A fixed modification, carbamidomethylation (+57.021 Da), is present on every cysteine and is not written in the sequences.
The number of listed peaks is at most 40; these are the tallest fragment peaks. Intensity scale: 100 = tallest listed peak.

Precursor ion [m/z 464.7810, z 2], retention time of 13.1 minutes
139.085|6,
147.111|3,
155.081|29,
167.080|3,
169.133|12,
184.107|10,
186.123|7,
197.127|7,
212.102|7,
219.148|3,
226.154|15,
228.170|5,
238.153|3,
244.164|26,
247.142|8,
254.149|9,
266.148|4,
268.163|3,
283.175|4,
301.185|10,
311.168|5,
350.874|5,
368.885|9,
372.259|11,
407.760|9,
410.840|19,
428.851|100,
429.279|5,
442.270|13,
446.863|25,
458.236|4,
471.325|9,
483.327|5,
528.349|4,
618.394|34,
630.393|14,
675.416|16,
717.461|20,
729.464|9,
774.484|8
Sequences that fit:
1) NSAKGKVPK (0.90)
Molecular formula: C40H73N13O12; Calculated mass: 927.5502 Da; Precursor error: -2.9 ppm; Matched intensity: 14%; Protein: Active regulator of SIRT1 (RPS19BP1, Q86WX3); Protein positions: 49-57; Protein's organism: Homo sapiens; Neutral mass: 927.547 Da
Ions assigned: y1 at 147.11; y2 at 244.16; y4 at 471.33; y5 at 528.35; y8 2+ at 407.76; b5 at 458.24; y2-H2O at 226.15

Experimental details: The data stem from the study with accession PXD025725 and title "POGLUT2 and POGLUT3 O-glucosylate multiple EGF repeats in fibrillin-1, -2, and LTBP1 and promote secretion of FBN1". Species sampled: Homo sapiens. Sample details: strain: HEK293T; material: recombinant protein purified from conditioned medium; genotype: wild type; protein: LTBP1. For digestion, trypsin was used. Acquisition: HCD on Q Exactive.